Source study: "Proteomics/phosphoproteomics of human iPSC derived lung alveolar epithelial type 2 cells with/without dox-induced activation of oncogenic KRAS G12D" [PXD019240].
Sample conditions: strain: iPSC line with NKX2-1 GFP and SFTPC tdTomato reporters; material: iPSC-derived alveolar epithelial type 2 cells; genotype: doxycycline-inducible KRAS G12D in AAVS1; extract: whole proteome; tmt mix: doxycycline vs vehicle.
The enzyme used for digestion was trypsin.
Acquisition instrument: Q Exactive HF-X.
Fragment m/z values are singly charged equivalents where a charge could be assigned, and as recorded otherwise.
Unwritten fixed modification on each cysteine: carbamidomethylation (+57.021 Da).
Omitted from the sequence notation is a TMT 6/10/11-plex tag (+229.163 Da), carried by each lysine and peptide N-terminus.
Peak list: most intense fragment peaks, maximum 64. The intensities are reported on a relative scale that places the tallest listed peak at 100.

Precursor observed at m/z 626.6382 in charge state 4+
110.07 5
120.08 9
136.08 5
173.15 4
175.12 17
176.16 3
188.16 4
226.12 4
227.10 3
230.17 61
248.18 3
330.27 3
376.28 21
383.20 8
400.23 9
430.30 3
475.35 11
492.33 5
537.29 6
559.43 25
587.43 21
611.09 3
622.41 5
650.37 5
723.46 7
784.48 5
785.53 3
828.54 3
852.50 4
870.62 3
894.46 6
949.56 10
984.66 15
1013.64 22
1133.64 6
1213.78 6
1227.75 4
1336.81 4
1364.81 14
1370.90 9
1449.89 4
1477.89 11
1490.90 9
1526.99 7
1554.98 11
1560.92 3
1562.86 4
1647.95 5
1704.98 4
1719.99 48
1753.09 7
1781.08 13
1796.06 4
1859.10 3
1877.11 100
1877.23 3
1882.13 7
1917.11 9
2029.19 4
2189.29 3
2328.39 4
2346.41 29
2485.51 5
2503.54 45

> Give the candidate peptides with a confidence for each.
KPTLDKPSPETFVK 0.99

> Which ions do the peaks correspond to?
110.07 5 n/a
120.08 9 F immonium
136.08 5 n/a
173.15 4 n/a
175.12 17 n/a
176.16 3 n/a
188.16 4 n/a
226.12 4 n/a
227.10 3 n/a
230.17 61 tag ion
248.18 3 n/a
330.27 3 n/a
376.28 21 y1
383.20 8 n/a
400.23 9 n/a
430.30 3 n/a
475.35 11 y2
492.33 5 n/a
537.29 6 n/a
559.43 25 a1
587.43 21 b1
611.09 3 n/a
622.41 5 y3
650.37 5 n/a
723.46 7 y4
784.48 5 internal-PTLDK
785.53 3 b3
828.54 3 n/a
852.50 4 y5
870.62 3 n/a
894.46 6 n/a
949.56 10 y6
984.66 15 n/a
1013.64 22 b5
1133.64 6 y8
1213.78 6 n/a
1227.75 4 n/a
1336.81 4 n/a
1364.81 14 n/a
1370.90 9 b6
1449.89 4 n/a
1477.89 11 n/a
1490.90 9 y9
1526.99 7 a8
1554.98 11 b8
1560.92 3 n/a
1562.86 4 n/a
1647.95 5 n/a
1704.98 4 n/a
1719.99 48 n/a
1753.09 7 a10
1781.08 13 b10
1796.06 4 n/a
1859.10 3 n/a
1877.11 100 n/a
1877.23 3 n/a
1882.13 7 b11
1917.11 9 y13
2029.19 4 b12
2189.29 3 n/a
2328.39 4 n/a
2346.41 29 n/a
2485.51 5 n/a
2503.54 45 parent

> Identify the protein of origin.
Very-long-chain 3-oxoacyl-CoA reductase (HSD17B12, Q53GQ0), residues 244 to 257.

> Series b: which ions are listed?
b1, b3, b5, b6, b8, b10, b11 and b12.

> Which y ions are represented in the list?
y1, y2, y3, y4, y5, y6, y8, y9 and y13.

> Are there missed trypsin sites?
No, none.